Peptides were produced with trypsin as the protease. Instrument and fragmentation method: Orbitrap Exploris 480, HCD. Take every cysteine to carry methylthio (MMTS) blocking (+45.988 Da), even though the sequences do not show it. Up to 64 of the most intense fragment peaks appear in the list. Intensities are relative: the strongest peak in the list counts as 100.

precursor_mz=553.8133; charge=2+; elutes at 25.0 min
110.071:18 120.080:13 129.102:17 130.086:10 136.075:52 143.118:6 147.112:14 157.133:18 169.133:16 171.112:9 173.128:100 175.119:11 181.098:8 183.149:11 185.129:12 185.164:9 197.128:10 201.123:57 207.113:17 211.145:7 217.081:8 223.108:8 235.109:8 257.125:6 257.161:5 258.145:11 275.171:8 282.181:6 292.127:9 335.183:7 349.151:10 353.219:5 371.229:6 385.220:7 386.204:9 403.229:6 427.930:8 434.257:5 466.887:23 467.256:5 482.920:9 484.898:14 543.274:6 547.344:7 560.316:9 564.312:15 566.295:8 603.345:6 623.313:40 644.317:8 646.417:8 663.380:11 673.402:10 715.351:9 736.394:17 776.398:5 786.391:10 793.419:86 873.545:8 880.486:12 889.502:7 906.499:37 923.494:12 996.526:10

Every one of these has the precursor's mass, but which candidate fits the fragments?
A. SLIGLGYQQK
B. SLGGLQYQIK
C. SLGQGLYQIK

Candidate A.

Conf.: 0.99
Interpreted peaks: 173.13 -> a2 | 793.42 -> y7 | 201.12 -> b2 | 136.08 -> imm Y | 623.31 -> y5 | 906.50 -> y8 | 129.10 -> y1-H2O | 736.39 -> y6 | 147.11 -> y1 | 258.15 -> y2-NH3 | 349.15 -> internal GYQ | 130.09 -> y1-NH3 | 386.20 -> y3-NH3 | 292.13 -> internal YQ | 171.11 -> internal IG | 566.30 -> y4 | 275.17 -> y2 | 385.22 -> y3-H2O | 257.13 -> internal QQ | 371.23 -> b4 | 403.23 -> y3 | 143.12 -> internal IG-CO | 353.22 -> b4-H2O | 257.16 -> y2-H2O | 776.40 -> y7-NH3
Apparently also in the isolation window: VPPLANAPLAATAHMGK [z=3] - 197.13 -> b2 | 543.27 -> y5 | 644.32 -> y6 | 663.38 -> b7 | 715.35 -> y7 | 786.39 -> y8 | 996.53 -> y10